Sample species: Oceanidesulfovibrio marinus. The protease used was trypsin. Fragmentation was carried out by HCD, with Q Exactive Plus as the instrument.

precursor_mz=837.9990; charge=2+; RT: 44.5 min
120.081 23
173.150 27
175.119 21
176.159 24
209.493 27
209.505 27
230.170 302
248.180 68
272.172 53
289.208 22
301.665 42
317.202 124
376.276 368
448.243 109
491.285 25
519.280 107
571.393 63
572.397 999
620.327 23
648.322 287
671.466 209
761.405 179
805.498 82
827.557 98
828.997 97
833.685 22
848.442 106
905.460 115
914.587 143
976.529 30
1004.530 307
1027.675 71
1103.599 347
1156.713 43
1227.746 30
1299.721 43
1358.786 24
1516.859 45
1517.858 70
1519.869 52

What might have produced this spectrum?
[TMT6plex]-SMAELSGVVPVK[TMT6plex]
Probability correct: 0.99

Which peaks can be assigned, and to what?
376.276 is y1 | 572.397 is y3 | 671.466 is y4 | 827.557 is y6 | 914.587 is y7 | 1027.675 is y8 | 1156.713 is y9 | 1227.746 is y10 | 1358.786 is y11 | 317.202 is b1 | 448.243 is b2 | 519.280 is b3 | 648.322 is b4 | 761.405 is b5 | 848.442 is b6 | 905.460 is b7 | 1004.530 is b8 | 1103.599 is b9 | 1299.721 is b11 | 289.208 is a1 | 491.285 is a3 | 620.327 is a4 | 976.529 is a8 | 828.997 is prec-H2O++ | 230.170 is cleaved tag